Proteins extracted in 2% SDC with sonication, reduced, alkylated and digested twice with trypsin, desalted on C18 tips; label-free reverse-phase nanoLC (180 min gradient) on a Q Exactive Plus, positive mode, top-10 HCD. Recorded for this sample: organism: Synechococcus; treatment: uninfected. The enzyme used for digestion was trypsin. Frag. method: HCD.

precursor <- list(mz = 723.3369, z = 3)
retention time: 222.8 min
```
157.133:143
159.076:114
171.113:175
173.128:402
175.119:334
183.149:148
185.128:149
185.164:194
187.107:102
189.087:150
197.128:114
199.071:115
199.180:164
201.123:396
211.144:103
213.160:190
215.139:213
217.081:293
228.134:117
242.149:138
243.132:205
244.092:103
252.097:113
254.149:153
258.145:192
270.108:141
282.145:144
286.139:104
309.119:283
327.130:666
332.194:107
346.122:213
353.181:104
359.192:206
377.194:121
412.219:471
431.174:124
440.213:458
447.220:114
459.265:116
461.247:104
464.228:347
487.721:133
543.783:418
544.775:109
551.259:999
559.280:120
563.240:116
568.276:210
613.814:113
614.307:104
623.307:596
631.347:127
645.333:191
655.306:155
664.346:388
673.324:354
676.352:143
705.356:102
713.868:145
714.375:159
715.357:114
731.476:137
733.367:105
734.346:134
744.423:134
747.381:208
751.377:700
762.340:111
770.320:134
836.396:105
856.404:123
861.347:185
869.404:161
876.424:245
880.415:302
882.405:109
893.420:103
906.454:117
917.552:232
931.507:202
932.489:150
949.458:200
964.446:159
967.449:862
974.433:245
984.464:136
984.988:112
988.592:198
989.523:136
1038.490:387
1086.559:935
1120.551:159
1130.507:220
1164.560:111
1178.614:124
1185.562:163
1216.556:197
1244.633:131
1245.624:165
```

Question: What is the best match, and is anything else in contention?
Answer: [Gln->pyro-Glu]-QASGLQSDVNFASESLSSAMR, 99%

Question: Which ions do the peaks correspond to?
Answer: 551.259 is y5; 967.449 is y9; 751.377 is y7; 327.130 is b4; 412.219 is a5; 440.213 is b5; 664.346 is y6; 1038.490 is y10; 464.228 is y4; 175.119 is y1; 880.415 is y8; 309.119 is b4-H2O; 1130.507 is b11; 568.276 is b6; 1185.562 is y11; 869.404 is b9; 655.306 is b7; 270.108 is b3; 984.464 is y19-H2O 2+; 734.346 is y7-NH3; 770.320 is b8; 377.194 is y3; 252.097 is b3-H2O; 733.367 is y7-H2O
Likely interfering peptide: SLGTPLEAMAEAVR, 2+, precursor 722.88. Ions: 201.123 is b2; 258.145 is b3; 359.192 is b4; 747.381 is y7; 876.424 is y8; 1086.559 is y10; 1244.633 is y12